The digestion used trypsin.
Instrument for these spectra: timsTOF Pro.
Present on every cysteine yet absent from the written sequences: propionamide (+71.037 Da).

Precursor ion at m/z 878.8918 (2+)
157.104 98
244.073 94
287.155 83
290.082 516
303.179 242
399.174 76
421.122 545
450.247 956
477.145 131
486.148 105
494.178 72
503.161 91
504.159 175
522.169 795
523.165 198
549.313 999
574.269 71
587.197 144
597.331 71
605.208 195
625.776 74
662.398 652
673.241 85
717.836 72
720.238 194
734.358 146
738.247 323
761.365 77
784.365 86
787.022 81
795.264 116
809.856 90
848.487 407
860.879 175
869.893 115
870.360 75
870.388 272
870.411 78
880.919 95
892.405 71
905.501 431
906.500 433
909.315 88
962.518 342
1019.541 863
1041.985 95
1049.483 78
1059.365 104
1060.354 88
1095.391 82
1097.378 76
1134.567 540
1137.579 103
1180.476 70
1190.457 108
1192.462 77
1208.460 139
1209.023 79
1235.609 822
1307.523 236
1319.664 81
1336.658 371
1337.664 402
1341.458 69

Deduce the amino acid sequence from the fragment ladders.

The neutral mass calculated from the precursor m/z 878.8918 and charge 2+ is 1755.769 Da.

The y ladder begins at 19.018 (water plus a proton) and is read from the C-terminus:
y2 303.179: +284.161 = a gap that could be Q + R
y3 450.247: +147.068 = F
y4 549.313: +99.066 = V
y5 662.398: +113.085 = L/I
y6 848.487: +186.089 = W
y7 905.501: +57.014 = G
y8 962.518: +57.017 = G
y9 1019.541: +57.023 = G
y10 1134.567: +115.026 = D
y11 1235.609: +101.042 = T
y12 1336.658: +101.049 = T
MH+ minus the last y ion: 420.12 = a gap that this step does not resolve

b ions in order from the N-terminus, measured from a proton (1.007):
b2 290.082: +289.075 = a gap that could be C(+71.04) + D
b3 421.122: +131.040 = M
b4 522.169: +101.047 = T
b6 738.247: +216.078 = a gap that could be D + T, or E + S
b7 795.264: +57.017 = G
b(n) 909.315: +114.051 = tentatively N, or G + G
b(n) 1095.391: +186.076 = W
b(n) 1208.460: +113.069 = L/I
b(n) 1307.523: +99.063 = V
Delta (MH+ - H2O - last b): 431.24 = a gap that this step does not resolve

So far the sequence reads <289.075>MTTDGGGWLVF<284.161>, with masses in place of the unread parts. L = Leu or Ile.

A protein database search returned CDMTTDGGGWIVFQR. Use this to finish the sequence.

Gap 289.075 -> C[Propionamide]D (289.073)
Gap 284.161 -> QR (284.160)
Whole peptide: calculated 1755.771 Da, measured 1755.769.

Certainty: 99%
Identified fragments: y(2) at 303.179 | y(3) at 450.247 | y(4) at 549.313 | y(5) at 662.398 | y(6) at 848.487 | y(7) at 905.501 | y(8) at 962.518 | y(9) at 1019.541 | y(10) at 1134.567 | y(11) at 1235.609 | y(12) at 1336.658 | y(13)^2 at 734.358 | b(2) at 290.082 | b(3) at 421.122 | b(4) at 522.169 | b(6) at 738.247 | b(7) at 795.264 | b(9) at 909.315 | b(10) at 1095.391 | b(11) at 1208.460 | b(12) at 1307.523 | y(12)-NH3 at 1319.664 | b(4)-H2O at 504.159 | b(5)-H2O at 605.208 | b(6)-H2O at 720.238 | b(11)-H2O at 1190.457 | a(11) at 1180.476 | precursor-H2O^2 at 869.893 | precursor-NH3^2 at 870.388 | y(7) iso1 at 906.500 | y(12) iso1 at 1337.664